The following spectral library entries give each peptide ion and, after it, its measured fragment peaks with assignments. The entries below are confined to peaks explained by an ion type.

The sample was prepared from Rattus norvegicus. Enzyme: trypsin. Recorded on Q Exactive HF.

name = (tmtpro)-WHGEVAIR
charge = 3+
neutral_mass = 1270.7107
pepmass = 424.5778
- 110.071,65% immonium H
- 112.087,2% immonium R-NH3
- 157.133,4% int(AI-CO)
- 158.092,6% y1-NH3
- 159.076,2% int(GE-CO)
- 159.092,10% immonium W
- 175.119,27% y1
- 185.128,3% int(AI)
- 187.071,4% int(GE)
- 195.087,4% int(HG)
- 271.176,8% y2-NH3
- 286.140,8% int(GEV)
- 288.203,3% y2
- 305.214,10% whole tag
- 324.130,2% int(HGE)
- 342.214,6% y3-NH3
- 357.177,8% int(GEVA)
- 359.240,12% y3
- 441.282,2% y4-NH3
- 458.308,27% y4
- 463.299,18% a1
- 491.293,19% b1
- 569.340,3% y5-H2O
- 587.351,17% y5
- 600.357,80% a2
- 626.362,4% y6-H2O
- 628.352,19% b2
- 644.372,100% y6
- 657.382,3% a3
- 685.374,16% b3
- 763.420,2% y7-H2O
- 781.431,48% y7
- 786.422,6% a4
- 814.416,20% b4
- 885.495,3% a5
- 913.485,6% b5
- 984.523,3% b6
- 1271.717,9% parent
Chance of being right: 0.99

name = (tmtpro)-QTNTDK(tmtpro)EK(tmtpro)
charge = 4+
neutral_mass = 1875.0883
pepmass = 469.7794
- 305.215,100% whole tag
- 405.278,14% a1
- 433.273,99% b1
- 451.320,76% y1
- 516.310,30% b2-H2O
- 534.321,29% b2
- 562.352,31% y2-H2O
- 580.363,41% y2
- 648.364,25% b3
- 1012.665,65% y3
- 1127.692,44% y4
- 1228.741,27% y5
- 1296.743,7% b6
Chance of being right: 0.99

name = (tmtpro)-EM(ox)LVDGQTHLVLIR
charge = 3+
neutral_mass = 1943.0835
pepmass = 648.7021
- 110.071,100% immonium H
- 175.119,41% y1
- 288.203,10% y2
- 305.215,27% whole tag
- 375.753,8% y6++
- 401.287,21% y3
- 406.262,9% a1
- 434.257,39% b1
- 500.356,47% y4
- 517.294,27% b2-CH4SO
- 581.292,73% b2
- 613.440,76% y5
- 630.378,40% b3-CH4SO
- 666.382,9% a3
- 694.376,53% b3
- 729.449,21% b4-CH4SO
- 750.499,25% y6
- 844.472,13% b5-CH4SO
- 851.546,17% y7
- 901.496,9% b6-CH4SO
- 1267.656,9% b9-CH4SO
Chance of being right: 0.99